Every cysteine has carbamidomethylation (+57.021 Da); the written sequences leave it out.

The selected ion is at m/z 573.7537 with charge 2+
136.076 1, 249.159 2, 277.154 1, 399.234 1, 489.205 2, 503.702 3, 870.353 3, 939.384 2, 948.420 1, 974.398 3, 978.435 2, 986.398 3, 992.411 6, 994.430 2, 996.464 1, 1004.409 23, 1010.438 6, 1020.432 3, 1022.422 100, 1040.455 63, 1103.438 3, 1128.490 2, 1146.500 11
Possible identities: unidentified

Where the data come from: This sample is of Mus musculus origin. The study identifies proteins interacting with the coinhibitory receptor PD-1 in primary mouse CD4+ effector T cells by affinity purification of endogenously Twin-Strep-tagged PD-1 followed by mass spectrometry. Cells from PD-1-OST knock-in mice and from wild-type control mice were left unstimulated or treated with pervanadate for 2, 5 or 15 min, in three independent biological replicates. Enzymatic digestion was performed using trypsin. Recorded on Orbitrap Fusion Lumos. Multiply charged fragments may be listed at their singly charged m/z, since the data were charge-deconvoluted.